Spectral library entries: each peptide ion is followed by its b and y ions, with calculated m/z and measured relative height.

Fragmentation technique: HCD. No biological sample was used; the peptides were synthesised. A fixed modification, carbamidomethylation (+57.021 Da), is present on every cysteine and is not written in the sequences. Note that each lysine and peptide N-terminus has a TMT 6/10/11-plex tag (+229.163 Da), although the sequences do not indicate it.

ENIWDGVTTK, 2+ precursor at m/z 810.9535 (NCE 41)
```
359.213|559 (b1)
376.276|280 (y1)
473.256|999 (b2)
477.323|220 (y2)
578.371|270 (y3)
586.340|340 (b3)
677.440|30 (y4)
734.461|320 (y5)
772.419|80 (b4)
849.488|100 (y6)
887.446|310 (b5)
944.468|190 (b6)
1035.567|80 (y7)
1043.536|50 (b7)
1144.584|10 (b8)
1148.651|10 (y8)
```

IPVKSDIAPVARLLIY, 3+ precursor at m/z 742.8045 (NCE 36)
```
182.081|20 (y1)
295.165|40 (y2)
343.254|809 (b1)
408.249|10 (y3)
448.820|60 (b4^2+)
472.800|20 (y8^2+)
492.336|30 (b5^2+)
539.375|10 (b3)
549.850|899 (b6^2+)
606.392|180 (b7^2+)
641.910|380 (b8^2+)
677.434|10 (y5)
690.437|10 (b9^2+)
739.971|90 (b10^2+)
748.472|30 (y6)
775.490|40 (b11^2+)
844.519|70 (y13^2+)
847.540|20 (y7)
894.053|20 (y14^2+)
942.580|999 (y15^2+)
944.593|260 (y8)
966.624|10 (b14^2+)
1015.630|90 (y9)
1128.714|260 (y10)
1243.741|10 (y11)
1330.773|40 (y12)
```

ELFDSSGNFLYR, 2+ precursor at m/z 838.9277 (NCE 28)
```
175.119|270 (y1)
338.182|40 (y2)
359.213|450 (b1)
451.266|50 (y3)
472.297|270 (b2)
598.335|30 (y4)
619.365|190 (b3)
734.392|999 (b4)
769.399|60 (y6)
821.424|100 (b5)
856.431|70 (y7)
943.463|919 (y8)
965.478|50 (b7)
1058.490|170 (y9)
1079.521|130 (b8)
1205.559|250 (y10)
1318.643|240 (y11)
1339.673|160 (b10)
1502.736|130 (b11)
```

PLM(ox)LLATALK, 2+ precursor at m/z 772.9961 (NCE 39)
```
327.223|50 (b1)
376.276|999 (y1)
440.307|659 (b2)
489.360|480 (y2)
553.346|20 (y8^2+)
560.397|440 (y3)
587.342|270 (b3)
661.445|559 (y4)
700.427|190 (b4)
732.482|789 (y5)
813.511|150 (b5)
845.566|410 (y6)
884.548|130 (b6)
958.650|230 (y7)
985.595|60 (b7)
1056.632|40 (b8)
1169.717|40 (b9)
1218.769|20 (y9)
```

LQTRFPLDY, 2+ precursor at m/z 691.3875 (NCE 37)
```
182.081|40 (y1)
297.108|50 (y2)
343.254|140 (b1)
364.734|290 (b4^2+)
438.269|70 (b5^2+)
471.313|180 (b2)
486.795|70 (b6^2+)
507.245|90 (y4)
543.337|120 (b7^2+)
572.361|70 (b3)
600.851|999 (b8^2+)
654.313|40 (y5)
728.462|40 (b4)
810.414|30 (y6)
875.530|10 (b5)
911.462|50 (y7)
972.583|30 (b6)
1039.521|110 (y8)
```

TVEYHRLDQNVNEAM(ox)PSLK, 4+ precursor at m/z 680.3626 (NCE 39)
```
331.218|50 (b1)
337.226|200 (y4^2+)
376.276|380 (y1)
410.744|20 (y5^2+)
415.226|30 (b8^3+)
430.229|10 (b5^2+)
430.286|30 (b2)
457.912|70 (b9^3+)
489.360|280 (y2)
495.926|210 (b10^3+)
508.280|60 (b6^2+)
528.949|50 (b11^3+)
559.329|100 (b3)
564.822|20 (b7^2+)
566.964|80 (b12^3+)
576.392|310 (y3)
609.978|120 (b13^3+)
622.335|300 (b8^2+)
673.445|999 (y4)
686.365|140 (b9^2+)
722.392|40 (b4)
743.386|589 (b10^2+)
792.920|230 (b11^2+)
820.480|30 (y5)
849.942|260 (b12^2+)
859.451|10 (b5)
914.463|240 (b13^2+)
949.982|120 (b14^2+)
1023.499|10 (b15^2+)
1243.663|10 (b8)
```